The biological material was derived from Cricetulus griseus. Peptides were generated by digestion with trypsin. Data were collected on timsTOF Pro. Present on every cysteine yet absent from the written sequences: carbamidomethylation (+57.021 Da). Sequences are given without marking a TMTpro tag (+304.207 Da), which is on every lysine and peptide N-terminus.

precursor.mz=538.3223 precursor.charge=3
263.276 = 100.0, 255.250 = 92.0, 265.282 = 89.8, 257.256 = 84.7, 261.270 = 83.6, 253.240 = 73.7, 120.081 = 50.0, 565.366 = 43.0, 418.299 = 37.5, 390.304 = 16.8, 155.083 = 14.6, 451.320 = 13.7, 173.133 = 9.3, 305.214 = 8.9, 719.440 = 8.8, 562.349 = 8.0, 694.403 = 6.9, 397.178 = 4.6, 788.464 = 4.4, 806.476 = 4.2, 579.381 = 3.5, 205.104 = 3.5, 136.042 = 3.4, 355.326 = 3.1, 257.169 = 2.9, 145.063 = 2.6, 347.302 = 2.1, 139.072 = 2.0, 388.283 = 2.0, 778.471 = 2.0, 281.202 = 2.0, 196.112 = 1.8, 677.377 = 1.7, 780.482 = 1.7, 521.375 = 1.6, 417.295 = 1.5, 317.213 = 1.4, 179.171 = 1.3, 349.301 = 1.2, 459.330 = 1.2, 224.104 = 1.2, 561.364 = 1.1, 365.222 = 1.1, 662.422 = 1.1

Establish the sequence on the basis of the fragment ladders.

A precursor at m/z 538.3223 with charge 3+ means a neutral mass of 1611.945 Da.

y ladder, starting at 19.018 for water plus a proton, read from the C-terminus:
y1 451.320: +432.302 = K(+304.21)
y2 579.381: +128.061 = Q
y3 694.403: +115.022 = D
Remainder from the last y ion to MH+: 918.55 = a gap, not read here

The b series is read from the N-terminus and starts from a proton (1.007):
b1 418.299: +417.292 = L/I with the terminal +304.21
b2 565.366: +147.067 = F
b3 662.422: +97.056 = P
b4 719.440: +57.018 = G
b5 806.476: +87.036 = S

From b 806.476, y 694.403 and the neutral mass: 113.08 = L/I

The assignment is LFPGSLDQK, and calculation gives its mass as 1611.948 Da. These steps cannot tell L from I.

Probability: 99%
Fragment annotation:
immonium F	120.081
b(2)	565.366
b(1)	418.299
a(1)	390.304
y(1)	451.320
cleaved tag	305.214
b(4)	719.440
y(2)-17	562.349
y(3)	694.403
b(5)-18	788.464
b(5)	806.476
y(2)	579.381
y(3)-17	677.377
y(2)-18	561.364
b(3)	662.422